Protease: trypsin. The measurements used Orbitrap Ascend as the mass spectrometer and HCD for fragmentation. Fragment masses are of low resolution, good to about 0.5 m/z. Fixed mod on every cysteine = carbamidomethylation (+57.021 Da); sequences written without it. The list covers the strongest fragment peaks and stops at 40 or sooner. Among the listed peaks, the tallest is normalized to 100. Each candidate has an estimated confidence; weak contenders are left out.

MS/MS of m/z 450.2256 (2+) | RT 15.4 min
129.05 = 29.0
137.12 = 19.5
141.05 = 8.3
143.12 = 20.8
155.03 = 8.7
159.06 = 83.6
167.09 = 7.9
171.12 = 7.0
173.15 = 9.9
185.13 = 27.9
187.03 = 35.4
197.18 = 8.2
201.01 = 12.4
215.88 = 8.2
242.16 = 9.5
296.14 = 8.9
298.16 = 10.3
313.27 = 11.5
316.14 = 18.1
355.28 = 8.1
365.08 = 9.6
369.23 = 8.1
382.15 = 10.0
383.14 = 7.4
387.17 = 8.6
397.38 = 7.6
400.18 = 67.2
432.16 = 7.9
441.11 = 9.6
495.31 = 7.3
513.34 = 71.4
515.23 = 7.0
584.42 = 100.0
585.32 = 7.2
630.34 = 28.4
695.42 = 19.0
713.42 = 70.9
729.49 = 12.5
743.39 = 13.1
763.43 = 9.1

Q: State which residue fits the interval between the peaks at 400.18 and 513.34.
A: Delta = 113.16; match: leucine or isoleucine (L/I) (residue mass 113.08).

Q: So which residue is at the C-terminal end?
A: Residue: arginine (R).

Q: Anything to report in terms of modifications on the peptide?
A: Yes. Modification(s): a heavy SILAC label on R8.

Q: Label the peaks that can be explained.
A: 185.13 -> y1; 313.27 -> y2; 400.18 -> y3; 513.34 -> y4; 584.42 -> y5; 713.42 -> y6; 187.03 -> b2; 316.14 -> b3; 387.17 -> b4; 167.09 -> y1-H2O; 296.14 -> y2-NH3; 495.31 -> y4-H2O; 695.42 -> y6-H2O; 298.16 -> b3-H2O; 369.23 -> b4-H2O; 159.06 -> a2; 441.11 -> precursor-H2O++; 585.32 -> y5 13C

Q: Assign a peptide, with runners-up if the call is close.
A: DAEALSQR[Label:13C(6)15N(4)] (prob. 0.99)

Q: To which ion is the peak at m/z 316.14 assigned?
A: It is b3 at m/z 316.14: the first 3 residues (DAE), charge 1+.